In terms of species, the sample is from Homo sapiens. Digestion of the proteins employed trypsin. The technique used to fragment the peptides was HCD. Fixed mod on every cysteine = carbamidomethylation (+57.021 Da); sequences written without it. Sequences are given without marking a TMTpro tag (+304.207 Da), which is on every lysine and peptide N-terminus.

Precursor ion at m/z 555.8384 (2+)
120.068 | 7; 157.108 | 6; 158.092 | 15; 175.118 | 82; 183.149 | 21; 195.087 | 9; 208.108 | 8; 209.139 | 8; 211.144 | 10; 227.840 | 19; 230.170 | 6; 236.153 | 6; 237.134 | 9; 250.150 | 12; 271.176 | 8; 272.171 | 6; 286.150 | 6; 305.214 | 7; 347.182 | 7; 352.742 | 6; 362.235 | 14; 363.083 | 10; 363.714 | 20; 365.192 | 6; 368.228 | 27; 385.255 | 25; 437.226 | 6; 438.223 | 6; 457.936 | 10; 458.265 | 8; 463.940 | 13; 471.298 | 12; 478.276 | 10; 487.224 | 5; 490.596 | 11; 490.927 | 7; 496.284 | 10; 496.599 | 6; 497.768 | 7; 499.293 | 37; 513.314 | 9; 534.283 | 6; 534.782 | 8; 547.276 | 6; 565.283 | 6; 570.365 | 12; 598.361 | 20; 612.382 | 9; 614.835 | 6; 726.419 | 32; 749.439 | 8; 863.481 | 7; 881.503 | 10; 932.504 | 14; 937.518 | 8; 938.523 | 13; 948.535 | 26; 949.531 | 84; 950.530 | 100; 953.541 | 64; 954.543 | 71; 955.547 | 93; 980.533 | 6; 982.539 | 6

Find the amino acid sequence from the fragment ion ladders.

A neutral mass of 1109.662 Da follows from the precursor at m/z 555.8384 with charge 2+.

y series, reading in from the C-terminus, initial value water plus a proton (19.018):
y1 175.118: +156.100 = R
y3 385.255: +210.137 = a gap consistent with L/I + P
y4 513.314: +128.059 = Q
y5 612.382: +99.068 = V
y6 749.439: +137.057 = H
From the final y ion to the whole peptide (MH+): 361.23 = G with the terminal +304.21

b series, N-terminal end first, starting from the mass of a proton (1.007):
b1 362.235: +361.228 = G with the terminal +304.21
b2 499.293: +137.058 = H
b3 598.361: +99.068 = V
b4 726.419: +128.058 = Q
How far from the last b ion to MH+ minus water? 366.24 = residues not identified by this step

Putting the steps together: GHVQ<gap 210.137>R. This is not a full sequence.

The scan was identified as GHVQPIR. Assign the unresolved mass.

210.137 Da is PI, whose residues add up to 210.137.
Its calculated mass is 1109.663 Da, and the precursor gives 1109.662.

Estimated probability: 99%
Ions assigned: y1-18 (157.108), y1-17 (158.092), y1 (175.118), y2-17 (271.176), intact tag (305.214), b1 (362.235), b4^2 (363.714), HVQ internal (365.192), y3-17 (368.228), y3 (385.255), a2 (471.298), y4-17 (496.284), b2 (499.293), y4 (513.314), a3 (570.365), b3 (598.361), y5 (612.382), b4 (726.419), y6 (749.439)